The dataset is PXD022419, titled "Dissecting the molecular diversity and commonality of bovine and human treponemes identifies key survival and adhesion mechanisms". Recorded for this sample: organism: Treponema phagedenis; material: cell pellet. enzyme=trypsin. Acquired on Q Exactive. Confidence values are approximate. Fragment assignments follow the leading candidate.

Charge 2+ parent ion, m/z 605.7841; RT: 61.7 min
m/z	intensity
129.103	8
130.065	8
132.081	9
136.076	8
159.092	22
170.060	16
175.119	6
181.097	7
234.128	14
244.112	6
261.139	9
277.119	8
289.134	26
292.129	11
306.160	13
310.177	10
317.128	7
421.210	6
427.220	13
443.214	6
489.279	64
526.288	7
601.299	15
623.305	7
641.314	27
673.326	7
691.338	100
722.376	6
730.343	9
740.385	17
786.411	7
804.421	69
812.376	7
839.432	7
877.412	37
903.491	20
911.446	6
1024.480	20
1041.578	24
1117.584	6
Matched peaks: y2 = 310.177, y4 = 601.299, y5 = 730.343, y6 = 877.412, y7 = 1024.480, y1-H2O = 129.103, y3-NH3 = 421.210, a2 = 306.160, imm Y = 136.076, imm W = 159.092
Putative peptide: WFFEYQYK
Assignment confidence: confident
Runners-up: -
Modifications: none | Elemental formula: C63H75N11O14 | Explained intensity: 22% | Cleavages seen: 5 of 7 | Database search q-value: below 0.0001 | Protein: ABC transporter, substrate-binding protein, family 3 (TPHV1_150011, A0A0B7GR98) | Order not fixed by the main ion series: Y5-Q6, Y7-K8
Looks chimeric with: GNPTVEVDVVLSDGSLGR, 3+, precursor 605.32. Ions: y1 = 175.119, y5 = 489.279, y7 = 691.338, y8 = 804.421, b8 = 812.376, y9 = 903.491, b9 = 911.446, y11 = 1117.584